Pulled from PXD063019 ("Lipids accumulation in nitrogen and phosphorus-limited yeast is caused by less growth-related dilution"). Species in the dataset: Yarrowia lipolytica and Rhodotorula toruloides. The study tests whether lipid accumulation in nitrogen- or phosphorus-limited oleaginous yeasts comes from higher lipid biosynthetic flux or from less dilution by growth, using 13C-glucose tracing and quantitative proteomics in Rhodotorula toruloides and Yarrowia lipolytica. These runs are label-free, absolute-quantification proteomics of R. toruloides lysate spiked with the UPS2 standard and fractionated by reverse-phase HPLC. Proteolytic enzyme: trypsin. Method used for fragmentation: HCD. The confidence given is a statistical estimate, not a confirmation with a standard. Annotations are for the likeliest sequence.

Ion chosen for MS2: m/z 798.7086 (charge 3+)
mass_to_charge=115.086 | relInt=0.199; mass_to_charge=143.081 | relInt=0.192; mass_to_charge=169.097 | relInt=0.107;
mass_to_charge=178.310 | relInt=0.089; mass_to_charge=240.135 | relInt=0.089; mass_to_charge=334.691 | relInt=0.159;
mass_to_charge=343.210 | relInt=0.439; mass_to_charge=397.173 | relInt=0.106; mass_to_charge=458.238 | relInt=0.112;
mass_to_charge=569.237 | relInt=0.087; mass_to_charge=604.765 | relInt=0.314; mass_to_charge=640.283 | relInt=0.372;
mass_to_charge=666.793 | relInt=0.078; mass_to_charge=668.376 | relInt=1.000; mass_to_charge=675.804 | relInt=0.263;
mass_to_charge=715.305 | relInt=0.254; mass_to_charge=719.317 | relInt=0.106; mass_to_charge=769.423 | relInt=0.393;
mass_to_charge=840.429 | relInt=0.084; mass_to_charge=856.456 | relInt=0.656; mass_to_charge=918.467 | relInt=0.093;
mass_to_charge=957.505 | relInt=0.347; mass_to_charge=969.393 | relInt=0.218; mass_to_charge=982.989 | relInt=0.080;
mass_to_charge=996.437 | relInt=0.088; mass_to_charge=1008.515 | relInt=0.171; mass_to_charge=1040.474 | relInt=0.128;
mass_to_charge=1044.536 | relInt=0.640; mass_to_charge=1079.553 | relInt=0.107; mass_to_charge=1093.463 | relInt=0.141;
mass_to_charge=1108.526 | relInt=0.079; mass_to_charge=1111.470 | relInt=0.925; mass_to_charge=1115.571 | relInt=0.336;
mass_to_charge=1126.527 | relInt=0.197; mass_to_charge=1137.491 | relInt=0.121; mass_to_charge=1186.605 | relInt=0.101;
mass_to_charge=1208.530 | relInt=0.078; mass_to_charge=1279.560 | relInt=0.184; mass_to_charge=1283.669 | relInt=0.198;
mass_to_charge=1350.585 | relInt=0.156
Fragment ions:
| m/z | ion |
|---|---|
| 343.210 | y(3) +APR |
| 458.238 | y(4) +D |
| 668.376 | y(6) +PL |
| 334.691 | y(6)^2 |
| 769.423 | y(7) +T |
| 856.456 | y(8) +S |
| 957.505 | y(9) +T |
| 1044.536 | y(10) +S |
| 1115.571 | y(11) +A |
| 1186.605 | y(12) +A |
| 1283.669 | y(13) +P |
| 918.467 | y(18)^2 |
| 982.989 | y(19)^2 +E |
| 1126.527 | y(22)^2 +GDD |
| 143.081 | b(2) +AA |
| 715.305 | b(7) |
| 996.437 | b(10) +PPS |
| 1111.470 | b(11) +D |
| 1208.530 | b(12) +P |
| 604.765 | b(12)^2 |
| 1279.560 | b(13) +A |
| 640.283 | b(13)^2 |
| 1350.585 | b(14) +A |
| 675.804 | b(14)^2 |
| 719.317 | b(15)^2 +S |
| 1093.463 | b(11)-H2O |
| 666.793 | b(14)-H2O^2 |
| 115.086 | a(2) |
| 169.097 | internal-PA |
| 240.135 | internal-PAA |
| 397.173 | internal-PPSD |
Putative peptide: AAGDDERPPSDPAASTSTPLDAPR, 99%
PTMs: none | Theoretical neutral mass: 2393.1095 Da | Precursor mass error: -2.3 ppm | Share of listed intensity explained: 89% | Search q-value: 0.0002 | Measured neutral mass: 2393.104 Da